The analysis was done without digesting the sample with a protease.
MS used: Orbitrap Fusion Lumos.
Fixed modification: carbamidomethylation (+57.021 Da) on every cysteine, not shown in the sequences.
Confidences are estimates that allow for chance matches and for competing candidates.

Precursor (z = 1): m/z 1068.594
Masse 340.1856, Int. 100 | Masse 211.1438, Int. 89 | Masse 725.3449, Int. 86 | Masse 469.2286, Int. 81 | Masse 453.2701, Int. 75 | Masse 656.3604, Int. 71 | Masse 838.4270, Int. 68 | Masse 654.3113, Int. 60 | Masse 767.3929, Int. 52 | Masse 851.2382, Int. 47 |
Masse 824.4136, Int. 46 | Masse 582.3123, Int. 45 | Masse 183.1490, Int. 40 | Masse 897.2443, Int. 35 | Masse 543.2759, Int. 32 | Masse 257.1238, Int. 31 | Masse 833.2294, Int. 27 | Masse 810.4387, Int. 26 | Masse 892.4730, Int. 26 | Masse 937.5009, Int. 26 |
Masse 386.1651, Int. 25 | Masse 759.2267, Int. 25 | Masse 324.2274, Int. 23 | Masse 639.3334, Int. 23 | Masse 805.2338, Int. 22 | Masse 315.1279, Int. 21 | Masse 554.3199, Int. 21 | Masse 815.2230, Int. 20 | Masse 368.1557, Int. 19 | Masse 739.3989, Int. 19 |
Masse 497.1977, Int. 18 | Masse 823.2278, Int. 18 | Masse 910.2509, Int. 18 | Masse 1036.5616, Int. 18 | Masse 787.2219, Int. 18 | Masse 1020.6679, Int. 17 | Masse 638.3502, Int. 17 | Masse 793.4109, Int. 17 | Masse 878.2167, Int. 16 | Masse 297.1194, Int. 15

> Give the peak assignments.
  211.1438 b2
  324.2274 b3
  453.2701 b4
  582.3123 b5
  639.3334 b6
  767.3929 b7
  838.4270 b8
  937.5009 b9
  183.1490 a2
  554.3199 a5
  739.3989 a7
  810.4387 a8
  257.1238 int. GQA
  297.1194 int. EGQ-18
  315.1279 int. EGQ
  340.1856 int. PLE
  386.1651 int. EGQA
  469.2286 int. PLEE
  654.3113 int. PLEEGQ

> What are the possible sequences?
* LPLEEGQAVL | 99%